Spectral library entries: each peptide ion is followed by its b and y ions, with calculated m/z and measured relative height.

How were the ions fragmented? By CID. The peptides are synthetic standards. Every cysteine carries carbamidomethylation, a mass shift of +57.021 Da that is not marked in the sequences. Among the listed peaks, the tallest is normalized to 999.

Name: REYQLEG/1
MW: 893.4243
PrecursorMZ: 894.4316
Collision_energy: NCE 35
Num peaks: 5
286.151 50 b2
449.214 60 b3
577.273 130 b4
690.357 200 b5
819.400 999 b6

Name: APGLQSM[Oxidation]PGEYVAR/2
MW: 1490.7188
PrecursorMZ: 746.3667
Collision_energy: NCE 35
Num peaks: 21
246.156 30 y2
339.203 61 b4
345.224 30 y3
396.206 106 y7++
467.261 106 b5
508.288 151 y4
554.293 30 b6
637.330 76 y5
662.322 30 y12++
694.352 30 y6
701.329 166 b7
710.848 379 y13++
791.405 999 y7
938.440 136 y8
984.445 61 b10
1025.472 394 y9
1147.509 15 b11
1153.531 197 y10
1246.577 30 b12
1317.614 30 b13
1323.636 61 y12

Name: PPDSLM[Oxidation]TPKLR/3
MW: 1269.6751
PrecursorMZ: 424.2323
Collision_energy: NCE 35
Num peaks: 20
175.119 20 y1
195.113 20 b2
257.179 90 y4++
288.203 20 y2
307.703 20 y5++
310.140 30 b3
381.221 30 y6++
397.172 470 b4
416.298 10 y3
437.763 20 y7++
481.279 170 y8++
492.247 20 b9++
510.256 70 b5
513.351 180 y4
538.792 170 y9++
548.789 20 b10++
587.318 999 y10++
614.398 60 y5
657.291 20 b6
761.434 30 y6

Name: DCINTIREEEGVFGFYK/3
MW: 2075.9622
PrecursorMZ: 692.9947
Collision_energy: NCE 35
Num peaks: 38
276.065 160 b2
310.176 50 y2
331.171 10 y5++
389.149 60 b3
437.216 40 b7++
457.245 40 y3
473.737 20 y8++
501.737 50 b8++
503.192 50 b4
514.266 200 y4
538.258 40 y9++
566.259 190 b9++
602.780 40 y10++
604.240 80 b5
630.780 390 b10++
659.291 230 b11++
661.334 490 y5
680.830 280 y11++
708.825 100 b12++
717.324 50 b6
737.372 180 y12++
760.403 90 y6
782.359 180 b13++
787.896 190 y13++
810.870 90 b14++
817.424 360 y7
844.918 959 y14++
873.425 50 b7
884.404 130 b15++
901.460 999 y15++
946.467 180 y8
965.936 70 b16++
1002.467 20 b8
1075.510 20 y9
1131.510 20 b9
1204.552 40 y10
1260.552 10 b10
1317.574 10 b11

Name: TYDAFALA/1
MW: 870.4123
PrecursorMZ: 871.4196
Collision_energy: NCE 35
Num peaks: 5
451.182 13 b4
598.251 104 b5
607.309 26 y6
669.288 324 b6
782.372 999 b7

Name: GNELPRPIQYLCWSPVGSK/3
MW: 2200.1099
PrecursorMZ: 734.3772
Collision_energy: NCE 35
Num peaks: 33
291.166 30 y3
301.114 40 b3
414.198 80 b4
460.718 80 y8++
487.287 110 y5
503.277 60 b9++
511.251 20 b5
517.260 50 y9++
574.320 220 y6
584.809 150 b10++
598.792 70 y10++
641.351 480 b11++
662.821 20 y11++
667.352 30 b6
719.363 30 y12++
721.366 150 b12++
760.399 230 y7
767.890 140 y13++
814.406 370 b13++
857.922 160 b14++
877.489 40 b8
894.467 999 y15++
920.429 350 y8
951.009 180 y16++
955.983 70 b16++
984.493 40 b17++
1005.548 40 b9
1015.530 100 y17++
1028.010 20 b18++
1033.514 50 y9
1168.611 30 b10
1196.577 40 y10
1281.695 40 b11

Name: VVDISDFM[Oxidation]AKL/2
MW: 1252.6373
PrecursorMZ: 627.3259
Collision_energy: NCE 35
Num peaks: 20
199.144 130 b2
260.197 70 y2
314.171 340 b3
331.234 60 y3
427.255 230 b4
470.744 10 y8++
478.269 70 y4
514.287 150 b5
528.258 90 y9++
561.779 999 b10++
577.792 60 y10++
740.365 230 y6
776.383 80 b7
827.397 879 y7
923.418 150 b8
940.481 210 y8
994.455 460 b9
1055.508 949 y9
1122.550 120 b10
1154.576 20 y10

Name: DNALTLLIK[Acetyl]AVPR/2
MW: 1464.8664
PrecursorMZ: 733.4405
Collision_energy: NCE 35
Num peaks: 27
230.077 10 b2
272.172 549 y2
301.114 30 b3
371.240 509 y3
414.198 30 b4
442.277 220 y4
512.805 10 b9++
515.246 20 b5
526.845 20 y9++
548.324 10 b10++
583.387 10 y10++
597.858 330 b11++
612.383 340 y5
618.906 90 y11++
628.330 70 b6
646.385 60 b12++
725.467 310 y6
741.414 20 b7
838.551 120 y7
854.498 180 b8
951.635 60 y8
1024.604 170 b9
1052.683 100 y9
1095.641 579 b10
1165.767 20 y10
1194.709 999 b11
1291.762 40 b12

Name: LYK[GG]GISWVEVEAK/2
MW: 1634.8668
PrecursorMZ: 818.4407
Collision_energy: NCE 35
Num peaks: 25
277.155 10 b2
347.193 50 y3
446.261 80 y4
519.293 569 b3
559.298 10 y10++
575.304 150 y5
576.314 100 b4
595.814 20 b9++
674.372 150 y6
680.367 999 y11++
689.398 330 b5
745.388 10 b12++
761.899 370 y12++
776.430 90 b6
860.451 170 y7
947.483 689 y8
962.509 70 b7
1060.567 130 y9
1061.578 140 b8
1117.589 899 y10
1190.620 70 b9
1289.689 110 b10
1359.727 70 y11
1418.731 80 b11
1489.769 30 b12